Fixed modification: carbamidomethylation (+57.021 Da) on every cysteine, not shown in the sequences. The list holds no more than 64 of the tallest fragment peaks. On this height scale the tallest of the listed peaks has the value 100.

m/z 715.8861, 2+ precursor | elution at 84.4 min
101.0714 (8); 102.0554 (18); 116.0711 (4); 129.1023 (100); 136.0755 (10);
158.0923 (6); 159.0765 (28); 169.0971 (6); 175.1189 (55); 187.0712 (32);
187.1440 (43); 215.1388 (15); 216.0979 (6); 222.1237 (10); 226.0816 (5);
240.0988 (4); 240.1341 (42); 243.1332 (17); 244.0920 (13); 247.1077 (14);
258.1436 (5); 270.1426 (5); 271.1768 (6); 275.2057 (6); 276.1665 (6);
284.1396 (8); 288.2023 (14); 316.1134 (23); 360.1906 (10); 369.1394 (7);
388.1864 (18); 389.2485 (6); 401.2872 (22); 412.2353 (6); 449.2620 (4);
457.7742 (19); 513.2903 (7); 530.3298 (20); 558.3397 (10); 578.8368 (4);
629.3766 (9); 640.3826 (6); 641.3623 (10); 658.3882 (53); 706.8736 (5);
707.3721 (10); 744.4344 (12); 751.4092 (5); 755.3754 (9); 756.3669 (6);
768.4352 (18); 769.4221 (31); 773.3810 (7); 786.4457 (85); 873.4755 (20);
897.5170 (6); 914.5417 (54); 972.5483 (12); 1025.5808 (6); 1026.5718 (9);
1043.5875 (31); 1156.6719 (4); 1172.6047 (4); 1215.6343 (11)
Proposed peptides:
* (pyro)-QYLEKQQELLR (prob. 99%)
Elemental formula: C64H103N17O20; Intensity explained: 61%; Bond coverage: 9 of 10; From protein: Apoptotic chromatin condensation inducer in the nucleus (ACIN1, Q9UKV3); Organism: Homo sapiens; Precursor neutral mass: 1429.758 Da; Residues whose order the peaks leave open: Q1-Y2
Marked peaks:
175.12  y1
288.20  y2
401.29  y3
530.33  y4
658.39  y5
786.45  y6
914.54  y7
457.77  y7++
1043.59  y8
1156.67  y9
578.84  y9++
388.19  b3
773.38  b6
158.09  y1-NH3
271.18  y2-NH3
640.38  y5-H2O
641.36  y5-NH3
768.44  y6-H2O
769.42  y6-NH3
897.52  y7-NH3
449.26  y7-NH3++
1025.58  y8-H2O
513.29  y8-H2O++
755.38  b6-H2O
247.11  a2
360.19  a3
706.87  precursor-H2O++
707.37  precursor-NH3++
215.14  internal LE-CO
240.13  internal EK-H2O
243.13  internal LE
258.14  internal EK
101.07  imm. Q
102.06  imm. E
136.08  imm. Y

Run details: Sample source (organism): Homo sapiens. Sample details: material: peripheral blood mononuclear cells; treatment: inflammatory stimulation; extract: nuclear proteins; method: Q Exactive LC-MS/MS. Enzyme: trypsin. Peptide fragmentation: HCD.